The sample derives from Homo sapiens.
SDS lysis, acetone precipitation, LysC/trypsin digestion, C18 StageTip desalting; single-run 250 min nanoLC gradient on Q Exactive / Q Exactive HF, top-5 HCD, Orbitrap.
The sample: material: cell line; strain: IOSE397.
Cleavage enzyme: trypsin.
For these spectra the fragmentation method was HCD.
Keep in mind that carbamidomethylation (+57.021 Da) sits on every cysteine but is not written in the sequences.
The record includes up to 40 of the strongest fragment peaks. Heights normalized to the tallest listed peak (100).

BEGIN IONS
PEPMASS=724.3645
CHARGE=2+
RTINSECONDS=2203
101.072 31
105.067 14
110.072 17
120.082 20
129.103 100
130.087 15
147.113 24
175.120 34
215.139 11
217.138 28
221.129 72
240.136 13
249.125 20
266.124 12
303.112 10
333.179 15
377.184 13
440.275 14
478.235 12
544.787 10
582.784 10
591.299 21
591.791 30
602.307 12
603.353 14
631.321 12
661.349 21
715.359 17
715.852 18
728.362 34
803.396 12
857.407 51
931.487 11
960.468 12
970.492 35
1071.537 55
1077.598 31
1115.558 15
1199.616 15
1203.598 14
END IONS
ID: TFQTLECQHKR [0.99]
PTMs: only the fixed ones
Chemical formula: C61H98N20O19S
Monoisotopic mass: 1446.7038 Da
Explained intensity: 56%
Cleavages seen: 7 of 10
Taxon: Homo sapiens
Residues whose order the peaks leave open: T1-F2, C7-Q8, H9-K10
Fragment assignments:
- imm. Q, 101.072
- imm. H, 110.072
- imm. F, 120.082
- y1, 175.120
- internal-TL, 215.139
- a2, 221.129
- b2, 249.125
- internal-QH, 266.124
- b3, 377.184
- y3, 440.275
- b4, 478.235
- y9-H2O++, 591.299
- y9-NH3++, 591.791
- precursor-H2O++, 715.359
- precursor-NH3++, 715.852
- y5, 728.362
- y6, 857.407
- y7, 970.492
- y8, 1071.537